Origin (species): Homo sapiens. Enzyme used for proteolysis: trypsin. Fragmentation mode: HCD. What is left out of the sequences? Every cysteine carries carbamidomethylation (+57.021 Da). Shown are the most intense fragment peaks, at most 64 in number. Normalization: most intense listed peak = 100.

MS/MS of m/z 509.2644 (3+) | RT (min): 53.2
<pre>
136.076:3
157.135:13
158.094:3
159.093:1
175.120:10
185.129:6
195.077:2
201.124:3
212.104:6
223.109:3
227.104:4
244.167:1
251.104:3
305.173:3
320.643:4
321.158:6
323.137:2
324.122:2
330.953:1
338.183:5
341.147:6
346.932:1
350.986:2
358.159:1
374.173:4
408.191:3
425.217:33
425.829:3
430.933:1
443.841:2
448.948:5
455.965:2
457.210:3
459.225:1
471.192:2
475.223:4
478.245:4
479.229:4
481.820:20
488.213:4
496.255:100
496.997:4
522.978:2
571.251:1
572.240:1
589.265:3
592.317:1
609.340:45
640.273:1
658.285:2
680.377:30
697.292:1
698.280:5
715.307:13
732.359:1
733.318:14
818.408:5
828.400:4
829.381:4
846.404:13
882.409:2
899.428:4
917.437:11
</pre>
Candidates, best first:
1. NPEFTSGLAIASYR: 0.99
Chemical formula: C68H104N18O22; Monoisotopic mass: 1524.7573 Da; Mass error: +9.2 ppm; Organism: Homo sapiens; Neutral mass: 1524.771 Da; Residues the ladder does not order: N1-P2, S6-G7
Marked peaks:
| m/z | ion |
|---|---|
| 136.08 | imm(Y) |
| 157.14 | internal-LA-CO |
| 158.09 | y1-NH3 |
| 175.12 | y1 |
| 185.13 | internal-LA |
| 195.08 | b2-NH3 |
| 212.10 | b2 |
| 223.11 | internal-SY-CO |
| 227.10 | internal-PE |
| 251.10 | internal-SY |
| 305.17 | y5++ |
| 321.16 | y2-NH3 |
| 323.14 | b3-H2O |
| 324.12 | b3-NH3 |
| 338.18 | y2 |
| 341.15 | b3 |
| 374.17 | internal-PEF |
| 408.19 | y3-NH3 |
| 425.22 | y3 |
| 471.19 | b4-NH3 |
| 475.22 | internal-PEFT |
| 478.25 | y4-H2O |
| 479.23 | y4-NH3 |
| 488.21 | b4 |
| 496.26 | y4 |
| 571.25 | b5-H2O |
| 572.24 | b5-NH3 |
| 589.27 | b5 |
| 592.32 | y5-NH3 |
| 609.34 | y5 |
| 658.29 | b6-H2O |
| 680.38 | y6 |
| 715.31 | b7-H2O |
| 733.32 | b7 |
| 818.41 | a8 |
| 828.40 | b8-H2O |
| 829.38 | b8-NH3 |
| 846.40 | b8 |
| 899.43 | b9-H2O |
| 917.44 | b9 |